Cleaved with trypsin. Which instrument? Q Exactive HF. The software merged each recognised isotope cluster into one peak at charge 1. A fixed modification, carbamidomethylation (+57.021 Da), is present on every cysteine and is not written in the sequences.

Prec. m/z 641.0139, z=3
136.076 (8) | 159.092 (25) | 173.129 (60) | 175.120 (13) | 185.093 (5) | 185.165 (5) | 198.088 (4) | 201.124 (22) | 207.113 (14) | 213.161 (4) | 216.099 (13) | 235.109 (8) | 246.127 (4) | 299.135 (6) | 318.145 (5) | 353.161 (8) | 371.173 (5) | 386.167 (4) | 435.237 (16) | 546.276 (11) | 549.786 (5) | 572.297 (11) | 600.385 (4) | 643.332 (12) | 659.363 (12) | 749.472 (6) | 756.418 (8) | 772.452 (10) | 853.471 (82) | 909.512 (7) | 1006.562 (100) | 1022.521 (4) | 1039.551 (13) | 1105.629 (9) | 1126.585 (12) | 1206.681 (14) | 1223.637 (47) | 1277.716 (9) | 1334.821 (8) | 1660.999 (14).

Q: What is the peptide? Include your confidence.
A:
* TVLDNTATVPHLLGWQR [99%]

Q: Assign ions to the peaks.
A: 159.092 immonium W | 173.129 a2 | 175.120 y1 | 185.165 internal VL-CO | 198.088 internal NT-H2O | 201.124 b2 | 213.161 internal VL | 216.099 internal NT | 435.237 internal TVPH | 546.276 y4 | 659.363 y5 | 772.452 y6 | 909.512 y7 | 1006.562 y8 | 1105.629 y9 | 1206.681 y10 | 1277.716 y11

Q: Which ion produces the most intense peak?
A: The peak at m/z 1006.562 is assigned to y8, which represents the last 8 residues (PHLLGWQR), charge 1+.

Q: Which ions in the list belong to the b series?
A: b2.